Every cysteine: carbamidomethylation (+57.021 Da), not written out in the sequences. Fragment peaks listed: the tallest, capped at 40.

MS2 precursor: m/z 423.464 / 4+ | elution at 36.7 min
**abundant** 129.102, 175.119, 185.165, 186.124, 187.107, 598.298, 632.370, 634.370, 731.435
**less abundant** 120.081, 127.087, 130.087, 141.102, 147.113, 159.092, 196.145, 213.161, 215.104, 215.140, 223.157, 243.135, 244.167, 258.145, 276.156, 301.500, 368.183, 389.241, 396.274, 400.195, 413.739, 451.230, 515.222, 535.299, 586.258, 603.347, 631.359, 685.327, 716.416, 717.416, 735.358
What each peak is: 120.08 is imm. F | 175.12 is y1 | 187.11 is a2 | 215.10 is b2 | 368.18 is y5++ | 400.20 is internal DRQ | 451.23 is y3 | 515.22 is internal DRQD | 598.30 is y4 | 685.33 is b6 | 735.36 is y5
Call: VDRQDAVTAHFFER
Certainty: 90%
Next best: -
PTMs: none
Chemical formula: C74H111N23O23
Monoisotopic mass: 1689.8223 Da
Explained intensity: 27%
Bond coverage: 6 of 13
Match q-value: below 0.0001
Precursor neutral mass: 1689.827 Da
Stretches of unproven order: V1-D2, R3-A6, V7-A9, F12-E13

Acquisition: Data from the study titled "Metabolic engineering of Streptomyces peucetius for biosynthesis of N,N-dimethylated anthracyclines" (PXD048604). Organism(s): Streptomyces peucetius subsp. caesius. For digestion, trypsin was used. For these measurements the instrument was Q Exactive HF and fragmentation was done by HCD.